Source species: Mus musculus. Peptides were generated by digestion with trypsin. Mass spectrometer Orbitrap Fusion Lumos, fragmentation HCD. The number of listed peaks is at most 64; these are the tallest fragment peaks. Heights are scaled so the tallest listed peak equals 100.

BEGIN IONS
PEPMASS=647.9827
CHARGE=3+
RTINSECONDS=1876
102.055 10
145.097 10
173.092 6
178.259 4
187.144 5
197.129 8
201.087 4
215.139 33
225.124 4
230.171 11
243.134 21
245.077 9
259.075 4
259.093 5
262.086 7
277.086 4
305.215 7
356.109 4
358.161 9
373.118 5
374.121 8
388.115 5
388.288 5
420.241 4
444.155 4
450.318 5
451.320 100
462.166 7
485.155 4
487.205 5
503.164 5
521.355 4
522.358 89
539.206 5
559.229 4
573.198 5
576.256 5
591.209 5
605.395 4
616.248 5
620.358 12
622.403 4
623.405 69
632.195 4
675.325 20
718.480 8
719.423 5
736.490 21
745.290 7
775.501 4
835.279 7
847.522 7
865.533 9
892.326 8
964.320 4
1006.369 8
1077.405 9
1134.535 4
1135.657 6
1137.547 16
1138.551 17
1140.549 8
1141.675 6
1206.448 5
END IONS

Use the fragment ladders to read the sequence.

The 3+ precursor ion, m/z 647.9827, has neutral mass 1940.926 Da.

y-ion series, C-terminus onward, starting at 19.018 (water plus a proton):
y1 451.320: +432.302 = K(+304.21)
y2 522.358: +71.038 = A
y3 623.405: +101.047 = T
y4 736.490: +113.085 = L/I
y5 865.533: +129.043 = E
MH+ minus the last y ion: 1076.40 = an unread stretch

Reading the b ions from the N-terminus, with a proton (1.007) as the start:
b2 243.134: +242.127 = a gap that could be E + L/I
b3 358.161: +115.027 = D
b4 487.205: +129.044 = E
b5 616.248: +129.043 = E
b6 745.290: +129.042 = E
b7 892.326: +147.036 = M(+15.99)
b8 1006.369: +114.043 = N
b9 1077.405: +71.036 = A
b10 1206.448: +129.043 = E

From these steps alone: (242.127 Da)DEEEM[Oxidation]NAELTAK[TMTpro]. Mass does not tell L from I, so L stands for either.

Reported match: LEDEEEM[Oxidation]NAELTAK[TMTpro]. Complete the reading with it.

242.127: LE, 242.127 by calculation
The whole peptide comes to 1940.921 Da, against 1940.926 measured.

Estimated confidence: 0.99
Peak assignments: 102.055 Imm-E, 145.097 int. TA-CO, 173.092 int. TA, 201.087 int. AE, 215.139 a2, 225.124 b2-H2O, 243.134 b2, 245.077 int. ED, 259.075 int. EM[Oxidation]-H2O, 259.093 int. EE, 262.086 int. M[Oxidation]N, 277.086 int. EM[Oxidation], 305.215 intact tag, 356.109 int. EDE-H2O, 358.161 b3, 374.121 int. EDE, 451.320 y1, 462.166 int. EM[Oxidation]NA, 487.205 b4, 503.164 int. EDEE, 522.358 y2, 605.395 y3-H2O, 616.248 b5, 623.405 y3, 718.480 y4-H2O, 736.490 y4, 745.290 b6, 847.522 y5-H2O, 865.533 y5, 892.326 b7, 1006.369 b8, 1077.405 b9, 1206.448 b10